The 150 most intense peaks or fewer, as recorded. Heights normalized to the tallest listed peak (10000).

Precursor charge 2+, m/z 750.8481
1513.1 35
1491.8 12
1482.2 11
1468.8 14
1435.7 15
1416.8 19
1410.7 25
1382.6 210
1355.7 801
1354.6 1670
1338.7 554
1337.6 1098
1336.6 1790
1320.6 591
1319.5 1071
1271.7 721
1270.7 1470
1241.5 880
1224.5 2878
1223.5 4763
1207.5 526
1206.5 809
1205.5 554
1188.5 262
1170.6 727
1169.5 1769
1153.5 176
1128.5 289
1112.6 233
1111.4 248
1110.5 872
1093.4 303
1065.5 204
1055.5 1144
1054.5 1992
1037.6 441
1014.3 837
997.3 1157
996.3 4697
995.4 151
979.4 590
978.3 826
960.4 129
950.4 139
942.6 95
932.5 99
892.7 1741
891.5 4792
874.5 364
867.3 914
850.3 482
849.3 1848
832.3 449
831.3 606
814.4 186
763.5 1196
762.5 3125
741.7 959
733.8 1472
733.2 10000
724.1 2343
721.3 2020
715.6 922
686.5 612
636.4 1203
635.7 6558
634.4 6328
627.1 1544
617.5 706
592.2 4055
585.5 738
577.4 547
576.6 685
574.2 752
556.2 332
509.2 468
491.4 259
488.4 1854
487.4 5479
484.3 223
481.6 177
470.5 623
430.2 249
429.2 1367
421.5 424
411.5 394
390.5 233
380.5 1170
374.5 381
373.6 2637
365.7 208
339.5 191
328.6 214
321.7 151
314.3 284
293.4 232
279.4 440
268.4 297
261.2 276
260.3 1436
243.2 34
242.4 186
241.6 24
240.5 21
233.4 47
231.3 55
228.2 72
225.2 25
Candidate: ETTDM(+31.99)EQFNLLK
Assignment confidence: fairly high
Modified residues: dioxidation on M5
Bond coverage: 11 of 11
Species: Synechocystis sp.
Precursor neutral mass: 1499.682 Da
Order not fixed by the main ion series: none
Ion assignments: 260.3 [y2 +LK]; 373.6 [y3 +L]; 487.4 [y4 +N]; 634.4 [y5 +F]; 762.5 [y6 +Q]; 891.5 [y7 +E]; 1054.5 [y8 +M(+31.99)]; 1169.5 [y9 +D]; 585.5 [y9^2]; 1270.7 [y10 +T]; 635.7 [y10^2]; 686.5 [y11^2 +T]; 867.3 [b7]; 1014.3 [b8 +F]; 1128.5 [b9 +N]; 1241.5 [b10 +L]; 1354.6 [b11 +L]; 470.5 [y4-NH3]; 617.5 [y5-NH3]; 874.5 [y7-NH3]; 1037.6 [y8-NH3]; 627.1 [y10-H2O^2]; 314.3 [b3-H2O]; 429.2 [b4-H2O]; 592.2 [b5-H2O]; 721.3 [b6-H2O]; 849.3 [b7-H2O]; 996.3 [b8-H2O]; 1110.5 [b9-H2O]; 1223.5 [b10-H2O]; 1336.6 [b11-H2O]; 741.7 [prec-H2O^2]; 374.5 [y3 M+1]; 430.2 [b4-H2O M+1]; 488.4 [y4 M+1]; 763.5 [y6 M+1]; 892.7 [y7 M+1]; 1055.5 [y8 M+1]; 1170.6 [y9 M+1]; 1271.7 [y10 M+1]; 1355.7 [b11 M+1]

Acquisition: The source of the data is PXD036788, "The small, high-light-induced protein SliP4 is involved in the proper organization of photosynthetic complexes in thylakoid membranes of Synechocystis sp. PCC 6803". The sample comes from Synechocystis sp. PCC 6803. The study characterises SliP4, a 37-amino-acid high-light-induced protein of Synechocystis sp. PCC 6803, and its association with photosystem I, photosystem II and NDH1 complexes. FLAG-tagged SliP4 and associated proteins were purified from wild-type, PSI-less and PSII-less backgrounds, separated by native and SDS gels, and gel bands or spots were identified by mass spectrometry. Proteins were proteolysed with trypsin. Spectra from LTQ Orbitrap Velos. Expect fragment mass errors of up to 0.5 m/z.